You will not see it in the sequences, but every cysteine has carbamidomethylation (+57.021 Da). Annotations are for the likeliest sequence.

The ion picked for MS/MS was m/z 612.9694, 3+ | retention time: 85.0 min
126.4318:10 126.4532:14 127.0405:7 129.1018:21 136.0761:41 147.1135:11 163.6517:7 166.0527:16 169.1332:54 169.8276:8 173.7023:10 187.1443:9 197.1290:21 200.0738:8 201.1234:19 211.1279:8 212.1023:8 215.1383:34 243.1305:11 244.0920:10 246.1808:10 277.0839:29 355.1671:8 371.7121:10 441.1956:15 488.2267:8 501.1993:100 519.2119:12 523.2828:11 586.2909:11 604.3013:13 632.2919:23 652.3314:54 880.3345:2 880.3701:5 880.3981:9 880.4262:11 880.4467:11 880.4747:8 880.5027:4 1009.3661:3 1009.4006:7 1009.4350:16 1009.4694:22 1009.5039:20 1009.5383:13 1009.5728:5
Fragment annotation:
y1-H2O 129.1018
Imm-Y 136.0761
y1 147.1135
int PV-CO 169.1332
int PV 197.1290
a2 215.1383
b2 243.1305
int EN 244.0920
y2 246.1808
int EM[+15.9949] 277.0839
int PVED 441.1956
b4-H2O 501.1993
b4 519.2119
y4 523.2828
a5 604.3013
b5 632.2919
y5 652.3314
y7 880.4467
y8 1009.4694
Best candidate: ELEM[+15.9949]LPVEDIENYVK
Probability: 0.99
PTMs: oxidation on M4; Share of listed intensity explained: 66%; Cleavages seen: 9 of 14; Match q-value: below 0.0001; Taxon: Sordaria macrospora; Neutral mass: 1835.886 Da; Order not shown by the fragments: E1-L2, E3-M4, P6-V7, D9-I10, N12-Y13

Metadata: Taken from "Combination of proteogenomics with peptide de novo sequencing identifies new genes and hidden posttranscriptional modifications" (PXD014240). Source organism: Sordaria macrospora. Conditions of this sample: strain: R19027 (wild type); genotype: wild type; genome: PRJNA391581; material: mycelium; time: 7 days; medium: BMM liquid medium; method: trypsin digestion, pH 8. Protease: trypsin.